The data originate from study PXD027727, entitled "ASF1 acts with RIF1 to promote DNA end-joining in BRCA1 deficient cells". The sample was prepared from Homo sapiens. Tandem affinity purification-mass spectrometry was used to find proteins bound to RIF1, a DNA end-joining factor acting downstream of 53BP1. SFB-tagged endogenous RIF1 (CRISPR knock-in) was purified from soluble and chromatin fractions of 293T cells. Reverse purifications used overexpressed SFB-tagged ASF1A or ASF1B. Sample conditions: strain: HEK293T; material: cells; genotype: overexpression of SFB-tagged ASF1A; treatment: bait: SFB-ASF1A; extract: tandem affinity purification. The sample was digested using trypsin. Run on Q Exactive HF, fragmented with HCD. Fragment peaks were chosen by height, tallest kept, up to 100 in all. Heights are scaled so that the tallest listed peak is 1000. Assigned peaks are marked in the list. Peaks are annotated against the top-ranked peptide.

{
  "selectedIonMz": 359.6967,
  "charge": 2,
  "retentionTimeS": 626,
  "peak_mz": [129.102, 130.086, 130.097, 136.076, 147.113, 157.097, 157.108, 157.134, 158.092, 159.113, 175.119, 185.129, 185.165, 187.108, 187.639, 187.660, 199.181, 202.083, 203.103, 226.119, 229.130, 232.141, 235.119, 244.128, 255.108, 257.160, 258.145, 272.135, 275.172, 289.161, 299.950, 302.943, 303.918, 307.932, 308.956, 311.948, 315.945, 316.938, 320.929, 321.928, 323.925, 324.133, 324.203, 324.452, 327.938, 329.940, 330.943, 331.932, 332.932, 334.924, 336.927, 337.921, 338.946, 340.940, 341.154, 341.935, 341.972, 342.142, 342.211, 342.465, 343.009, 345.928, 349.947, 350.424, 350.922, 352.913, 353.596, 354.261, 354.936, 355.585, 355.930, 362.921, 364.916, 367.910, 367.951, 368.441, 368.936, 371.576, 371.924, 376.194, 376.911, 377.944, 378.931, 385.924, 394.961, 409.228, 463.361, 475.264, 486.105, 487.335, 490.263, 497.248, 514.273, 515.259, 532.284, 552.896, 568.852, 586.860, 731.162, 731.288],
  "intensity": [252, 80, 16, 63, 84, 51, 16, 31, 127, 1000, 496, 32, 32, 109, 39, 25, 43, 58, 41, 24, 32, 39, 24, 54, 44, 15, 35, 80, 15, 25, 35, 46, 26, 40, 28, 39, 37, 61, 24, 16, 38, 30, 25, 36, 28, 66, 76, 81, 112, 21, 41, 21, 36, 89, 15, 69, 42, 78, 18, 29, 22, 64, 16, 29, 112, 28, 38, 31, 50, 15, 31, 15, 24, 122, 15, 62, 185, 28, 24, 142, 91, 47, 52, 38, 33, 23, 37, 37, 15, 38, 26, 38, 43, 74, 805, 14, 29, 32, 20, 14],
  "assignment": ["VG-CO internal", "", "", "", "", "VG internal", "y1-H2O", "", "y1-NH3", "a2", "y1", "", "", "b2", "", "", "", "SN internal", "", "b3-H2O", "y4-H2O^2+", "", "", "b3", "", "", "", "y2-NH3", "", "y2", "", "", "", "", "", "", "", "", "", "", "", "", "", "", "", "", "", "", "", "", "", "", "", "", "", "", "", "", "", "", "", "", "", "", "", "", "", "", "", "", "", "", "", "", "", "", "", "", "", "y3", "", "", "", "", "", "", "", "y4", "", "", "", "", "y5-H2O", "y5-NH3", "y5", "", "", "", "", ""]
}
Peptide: SVGVSNR (0.98)
PTMs: none | Elemental formula: C28H51N11O11 | Theoretical neutral mass: 717.3770 Da | Error: +2.6 ppm | Matched intensity: 50% | Protein's organism: Homo sapiens | Order not fixed by the main ion series: S1-V2